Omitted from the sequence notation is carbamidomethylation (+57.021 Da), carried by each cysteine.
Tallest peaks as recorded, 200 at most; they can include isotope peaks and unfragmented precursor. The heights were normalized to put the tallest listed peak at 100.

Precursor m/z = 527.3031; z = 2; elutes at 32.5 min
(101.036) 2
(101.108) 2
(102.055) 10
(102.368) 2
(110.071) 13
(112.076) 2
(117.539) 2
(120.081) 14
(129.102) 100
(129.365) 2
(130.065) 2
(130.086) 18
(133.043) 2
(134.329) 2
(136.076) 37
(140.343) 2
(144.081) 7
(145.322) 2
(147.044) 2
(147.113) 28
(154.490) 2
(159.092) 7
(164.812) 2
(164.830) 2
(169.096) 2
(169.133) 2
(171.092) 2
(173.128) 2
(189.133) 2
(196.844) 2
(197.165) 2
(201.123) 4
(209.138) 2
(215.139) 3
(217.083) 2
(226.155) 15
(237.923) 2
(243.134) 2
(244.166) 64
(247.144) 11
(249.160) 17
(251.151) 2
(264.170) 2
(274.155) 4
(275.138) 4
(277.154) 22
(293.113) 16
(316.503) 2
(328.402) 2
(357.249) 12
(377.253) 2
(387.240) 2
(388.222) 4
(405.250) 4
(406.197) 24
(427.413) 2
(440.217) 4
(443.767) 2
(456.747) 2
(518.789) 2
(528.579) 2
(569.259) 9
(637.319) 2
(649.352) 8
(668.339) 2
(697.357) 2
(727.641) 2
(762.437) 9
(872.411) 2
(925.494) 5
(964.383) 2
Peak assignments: 147.113: y_1 +K, 244.166: y_2 +P, 357.249: y_3 +L, 649.352: y_5 +YE, 762.437: y_6 +I, 925.494: y_7 +Y, 405.250: b_3 +KYI, 697.357: b_5 +YE, 129.102: y_1-H2O, 130.086: y_1-NH3, 226.155: y_2-H2O, 274.155: b_2-H2O, 275.138: b_2-NH3, 387.240: b_3-H2O, 388.222: b_3-NH3, 101.108: a_1, 264.170: a_2, 377.253: a_3, 518.789: prec-NH3^2, 406.197: int. IYE, 440.217: int. YIY, 569.259: int. YIYE, 102.055: E immonium, 136.076: Y immonium
Interpretation: KYIYELPK (high)
Molecular formula: C52H80N10O13
Explained intensity: 67%
Cleavages seen: 6 of 7
Protein's organism: Mus musculus
Precursor neutral mass: 1052.592 Da
Order taken from the database: Y4-E5

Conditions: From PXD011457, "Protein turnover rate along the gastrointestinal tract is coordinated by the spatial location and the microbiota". The biological source of the sample is Mus musculus. Enzyme used for proteolysis: trypsin. Peptide fragmentation: HCD.